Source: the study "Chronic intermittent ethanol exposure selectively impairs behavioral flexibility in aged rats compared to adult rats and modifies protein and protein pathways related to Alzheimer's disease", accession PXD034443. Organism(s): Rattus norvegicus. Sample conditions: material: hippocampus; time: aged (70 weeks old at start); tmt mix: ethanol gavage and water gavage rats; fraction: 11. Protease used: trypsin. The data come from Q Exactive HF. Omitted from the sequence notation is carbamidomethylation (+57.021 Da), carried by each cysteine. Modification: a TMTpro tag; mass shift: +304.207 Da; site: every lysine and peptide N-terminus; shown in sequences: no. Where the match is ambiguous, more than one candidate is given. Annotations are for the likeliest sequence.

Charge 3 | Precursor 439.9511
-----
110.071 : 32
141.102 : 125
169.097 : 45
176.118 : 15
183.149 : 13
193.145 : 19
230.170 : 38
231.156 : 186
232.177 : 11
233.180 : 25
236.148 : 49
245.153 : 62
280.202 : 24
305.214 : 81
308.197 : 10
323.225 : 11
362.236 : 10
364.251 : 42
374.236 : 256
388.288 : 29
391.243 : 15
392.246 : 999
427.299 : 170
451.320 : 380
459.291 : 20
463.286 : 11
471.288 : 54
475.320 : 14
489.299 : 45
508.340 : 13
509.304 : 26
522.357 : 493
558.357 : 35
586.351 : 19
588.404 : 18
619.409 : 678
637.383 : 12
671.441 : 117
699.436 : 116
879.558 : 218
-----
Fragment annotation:
- 451.320: y1
- 522.357: y2
- 619.409: y3
- 392.246: b1
- 489.299: b2
- 586.351: b3
- 699.436: b4
- 471.288: b2-H2O
- 364.251: a1
- 558.357: a3
- 671.441: a4
- 141.102: PA-CO internal
- 169.097: PA internal
- 308.197: PPI internal
- 305.214: tag ion
Top candidate: SPPIPAK
Assignment confidence: 99%
Modifications: only the fixed ones; Calculated monoisotopic mass: 1316.8313 Da; Error: +0.1 ppm; Bond coverage: 6 of 6; Protein match: Myelin-associated oligodendrocyte basic protein (Mobp, Q63327); Order taken from the database: none